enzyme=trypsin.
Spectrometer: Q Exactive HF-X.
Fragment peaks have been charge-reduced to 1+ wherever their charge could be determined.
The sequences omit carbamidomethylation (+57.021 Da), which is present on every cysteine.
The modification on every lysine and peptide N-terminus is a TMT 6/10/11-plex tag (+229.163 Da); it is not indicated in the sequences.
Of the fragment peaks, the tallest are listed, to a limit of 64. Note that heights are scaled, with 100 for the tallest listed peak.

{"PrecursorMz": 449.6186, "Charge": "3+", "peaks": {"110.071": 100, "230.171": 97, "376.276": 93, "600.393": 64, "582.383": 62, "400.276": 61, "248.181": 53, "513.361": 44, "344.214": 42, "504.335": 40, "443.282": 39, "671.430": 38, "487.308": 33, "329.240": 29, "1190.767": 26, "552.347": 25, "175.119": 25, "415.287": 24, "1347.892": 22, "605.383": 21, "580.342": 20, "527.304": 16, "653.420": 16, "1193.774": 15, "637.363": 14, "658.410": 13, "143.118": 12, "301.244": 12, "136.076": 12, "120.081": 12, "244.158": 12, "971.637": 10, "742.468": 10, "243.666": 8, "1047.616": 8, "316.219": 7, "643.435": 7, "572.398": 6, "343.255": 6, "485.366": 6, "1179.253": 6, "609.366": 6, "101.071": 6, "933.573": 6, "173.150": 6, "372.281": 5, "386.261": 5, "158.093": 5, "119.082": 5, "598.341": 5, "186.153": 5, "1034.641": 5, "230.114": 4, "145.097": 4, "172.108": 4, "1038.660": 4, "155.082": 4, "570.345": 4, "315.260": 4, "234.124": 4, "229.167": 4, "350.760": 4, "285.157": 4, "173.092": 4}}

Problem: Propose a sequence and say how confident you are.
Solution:
1. VALSAATQK | confident

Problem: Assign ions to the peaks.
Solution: 101.071 (immonium Q) | 145.097 (int. AT-28) | 155.082 (int. AT-18) | 173.092 (int. AT) | 230.114 (int. TQ) | 230.171 (tag ion) | 244.158 (y(2)-17^2+) | 301.244 (a(1)) | 329.240 (b(1)) | 372.281 (a(2)) | 376.276 (y(1)) | 400.276 (b(2)) | 485.366 (a(3)) | 487.308 (y(2)-17) | 504.335 (y(2)) | 513.361 (b(3)) | 572.398 (a(4)) | 582.383 (b(4)-18) | 600.393 (b(4)) | 605.383 (y(3)) | 643.435 (a(5)) | 653.420 (b(5)-18) | 658.410 (y(4)-18) | 671.430 (b(5)) | 742.468 (b(6))